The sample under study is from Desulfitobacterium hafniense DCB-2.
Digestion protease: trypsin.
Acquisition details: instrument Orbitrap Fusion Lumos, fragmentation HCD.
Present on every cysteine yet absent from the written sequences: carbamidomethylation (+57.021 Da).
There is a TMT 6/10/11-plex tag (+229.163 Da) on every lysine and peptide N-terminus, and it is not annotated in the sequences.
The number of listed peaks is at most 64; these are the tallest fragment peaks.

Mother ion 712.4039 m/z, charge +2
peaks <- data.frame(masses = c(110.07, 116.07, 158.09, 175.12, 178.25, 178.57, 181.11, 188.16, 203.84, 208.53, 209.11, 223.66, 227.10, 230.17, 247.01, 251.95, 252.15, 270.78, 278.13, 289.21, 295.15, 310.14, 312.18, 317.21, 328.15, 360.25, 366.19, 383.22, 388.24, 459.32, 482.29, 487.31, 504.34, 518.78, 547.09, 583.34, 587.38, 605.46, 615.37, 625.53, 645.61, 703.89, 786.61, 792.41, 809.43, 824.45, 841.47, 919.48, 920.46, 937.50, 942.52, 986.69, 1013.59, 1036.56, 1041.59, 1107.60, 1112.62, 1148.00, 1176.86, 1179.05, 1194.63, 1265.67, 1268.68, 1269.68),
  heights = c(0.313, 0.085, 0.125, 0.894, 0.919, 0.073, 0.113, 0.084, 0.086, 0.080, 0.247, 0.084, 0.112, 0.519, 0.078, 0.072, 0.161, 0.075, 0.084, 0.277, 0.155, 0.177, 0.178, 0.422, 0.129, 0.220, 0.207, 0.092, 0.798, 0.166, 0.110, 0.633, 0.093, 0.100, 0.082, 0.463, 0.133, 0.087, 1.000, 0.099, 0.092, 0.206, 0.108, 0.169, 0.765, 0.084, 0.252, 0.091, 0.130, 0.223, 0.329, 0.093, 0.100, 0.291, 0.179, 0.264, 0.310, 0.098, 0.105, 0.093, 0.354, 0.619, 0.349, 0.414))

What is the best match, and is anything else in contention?
SAVQPETVAHR, 99%

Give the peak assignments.
175.12: y1, 312.18: y2, 383.22: y3, 482.29: y4, 583.34: y5, 809.43: y7, 937.50: y8, 1036.56: y9, 1107.60: y10, 317.21: b1, 388.24: b2, 487.31: b3, 615.37: b4, 841.47: b6, 942.52: b7, 1041.59: b8, 1112.62: b9, 158.09: y1-NH3, 295.15: y2-NH3, 366.19: y3-NH3, 792.41: y7-NH3, 919.48: y8-H2O, 920.46: y8-NH3, 824.45: b6-NH3, 289.21: a1, 360.25: a2, 459.32: a3, 587.38: a4, 1013.59: a8, 703.89: p-NH3++, 181.11: int(AH-CO), 209.11: int(AH), 227.10: int(PE), 310.14: int(PET-H2O), 328.15: int(PET), 110.07: immonium H, 230.17: intact tag

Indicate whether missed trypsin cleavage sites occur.
It has none.